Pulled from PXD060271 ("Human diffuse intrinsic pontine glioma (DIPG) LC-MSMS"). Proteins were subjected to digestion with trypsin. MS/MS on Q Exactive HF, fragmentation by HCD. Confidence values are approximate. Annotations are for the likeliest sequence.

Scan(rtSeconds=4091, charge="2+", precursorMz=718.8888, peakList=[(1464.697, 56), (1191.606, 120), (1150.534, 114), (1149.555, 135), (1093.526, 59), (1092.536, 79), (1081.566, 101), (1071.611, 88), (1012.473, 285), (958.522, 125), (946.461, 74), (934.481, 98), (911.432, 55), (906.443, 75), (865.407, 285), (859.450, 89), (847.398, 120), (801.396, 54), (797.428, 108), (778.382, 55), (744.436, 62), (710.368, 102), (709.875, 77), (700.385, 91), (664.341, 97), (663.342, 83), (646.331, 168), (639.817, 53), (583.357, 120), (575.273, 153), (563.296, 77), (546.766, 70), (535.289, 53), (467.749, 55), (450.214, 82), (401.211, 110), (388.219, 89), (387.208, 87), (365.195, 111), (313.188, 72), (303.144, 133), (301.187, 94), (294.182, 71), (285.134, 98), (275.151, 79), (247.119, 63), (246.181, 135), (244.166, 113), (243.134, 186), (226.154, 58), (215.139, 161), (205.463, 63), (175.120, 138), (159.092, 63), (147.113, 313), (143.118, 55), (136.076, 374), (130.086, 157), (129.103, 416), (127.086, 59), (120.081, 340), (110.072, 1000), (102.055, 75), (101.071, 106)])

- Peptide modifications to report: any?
  Modifications to report: none.

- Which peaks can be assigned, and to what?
  y1 +K at 147.113, y2 +V at 246.181, y6 at 797.428, y7 +H at 934.481, y7^2+ at 467.749, y8 +F at 1081.566, b2 +EL at 243.134, b7 at 906.443, b8 +W at 1092.536, b8^2+ at 546.766, b9 +V at 1191.606, y1-H2O at 129.103, y1-NH3 at 130.086, a1 at 102.055, a2 at 215.139, precursor-H2O^2+ at 709.875, precursor-NH3^2+ at 710.368, imm(H) at 110.072, imm(F) at 120.081, imm(W) at 159.092

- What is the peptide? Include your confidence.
  ELLFHHEWVVK, probability 99%

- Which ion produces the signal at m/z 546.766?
  That peak, m/z 546.766, is b8^2+: the first 8 residues (ELLFHHEW), charge 2+.

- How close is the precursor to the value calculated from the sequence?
  The calculated m/z is 718.8879, so the error is +1.3 ppm.

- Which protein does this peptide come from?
  Transportin-1 (TNPO1, Q92973), residues 412 to 422.